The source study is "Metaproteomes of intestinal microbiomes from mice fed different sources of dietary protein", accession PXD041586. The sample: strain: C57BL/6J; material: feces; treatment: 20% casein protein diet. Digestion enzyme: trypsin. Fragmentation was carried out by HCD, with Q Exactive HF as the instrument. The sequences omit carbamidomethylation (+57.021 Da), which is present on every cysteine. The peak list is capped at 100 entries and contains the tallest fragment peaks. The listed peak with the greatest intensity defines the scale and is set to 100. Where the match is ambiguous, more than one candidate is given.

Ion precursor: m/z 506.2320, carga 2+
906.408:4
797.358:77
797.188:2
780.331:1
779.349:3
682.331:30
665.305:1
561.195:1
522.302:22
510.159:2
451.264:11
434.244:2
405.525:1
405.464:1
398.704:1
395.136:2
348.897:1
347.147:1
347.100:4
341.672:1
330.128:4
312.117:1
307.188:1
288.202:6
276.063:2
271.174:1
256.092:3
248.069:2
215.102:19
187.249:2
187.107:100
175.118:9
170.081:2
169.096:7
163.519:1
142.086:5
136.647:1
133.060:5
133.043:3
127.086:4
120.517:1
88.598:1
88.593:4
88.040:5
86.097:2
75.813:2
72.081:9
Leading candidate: DVDCAYIR, probability 0.50; alternatively DVDCAYLR, probability 0.50
Interpreted peaks (best match): 72.08 [imm(V)], 86.10 [imm(L/I)], 88.04 [a1], 133.04 [imm(C(cam))], 175.12 [y1], 187.11 [a2], 215.10 [b2], 248.07 [internal DC-CO], 271.17 [y2-NH3], 276.06 [internal DC], 288.20 [y2], 312.12 [b3-H2O], 330.13 [b3], 341.67 [y5++], 347.10 [internal DCA], 395.14 [internal CAY], 451.26 [y3], 522.30 [y4], 561.20 [b5], 665.31 [y5-NH3], 682.33 [y5], 779.35 [y6-H2O], 780.33 [y6-NH3], 797.36 [y6]